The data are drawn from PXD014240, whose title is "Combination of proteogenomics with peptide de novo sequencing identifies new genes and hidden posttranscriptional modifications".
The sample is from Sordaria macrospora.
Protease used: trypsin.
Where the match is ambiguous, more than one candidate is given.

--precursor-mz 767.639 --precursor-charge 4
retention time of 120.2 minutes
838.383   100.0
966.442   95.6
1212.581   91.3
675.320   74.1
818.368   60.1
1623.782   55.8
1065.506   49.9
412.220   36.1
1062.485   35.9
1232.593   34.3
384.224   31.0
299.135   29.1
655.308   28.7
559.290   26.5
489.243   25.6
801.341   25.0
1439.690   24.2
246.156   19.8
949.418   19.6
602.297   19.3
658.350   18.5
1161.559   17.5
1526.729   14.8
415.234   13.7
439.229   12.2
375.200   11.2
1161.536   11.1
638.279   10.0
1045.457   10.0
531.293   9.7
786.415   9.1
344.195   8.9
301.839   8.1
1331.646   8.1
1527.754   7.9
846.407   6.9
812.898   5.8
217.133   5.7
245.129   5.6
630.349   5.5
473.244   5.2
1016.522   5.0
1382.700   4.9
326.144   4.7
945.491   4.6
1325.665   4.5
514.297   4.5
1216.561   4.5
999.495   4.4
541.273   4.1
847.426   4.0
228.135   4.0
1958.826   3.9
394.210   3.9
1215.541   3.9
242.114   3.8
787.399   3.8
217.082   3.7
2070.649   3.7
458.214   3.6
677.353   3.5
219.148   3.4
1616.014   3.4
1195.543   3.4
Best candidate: TDPNNLYPFVAVLPSGGIFVQYWNEAR 0.99
Modified residues: none; Calculated mass: 3066.5240 Da; Matched intensity: 84%; Bonds covered: 20 of 26; Order not shown by the fragments: T1-D2, P3-L6, P8-F9, A26-R27
Peak annotations:
- 217.082: b2
- 228.135: internal NL
- 242.114: internal PSG
- 245.129: y4^2
- 246.156: y2
- 299.135: internal PSGG
- 326.144: internal PNN
- 344.195: internal PFV
- 375.200: y3
- 412.220: internal PSGGI
- 415.234: internal PFVA
- 439.229: internal PNNL
- 489.243: y4
- 559.290: internal PSGGIF
- 602.297: internal PNNLY
- 638.279: b6-NH3
- 655.308: b6
- 675.320: y5
- 801.341: b7-NH3
- 818.368: b7
- 838.383: y6
- 945.491: y17-NH3^2
- 949.418: y7-NH3
- 966.442: y7
- 1045.457: b9-NH3
- 1062.485: b9
- 1065.506: y8
- 1161.559: b10
- 1195.543: y9-NH3
- 1212.581: y9
- 1232.593: b11
- 1325.665: y10
- 1331.646: b12
- 1382.700: y11
- 1439.690: y12
- 1526.729: y13
- 1623.782: y14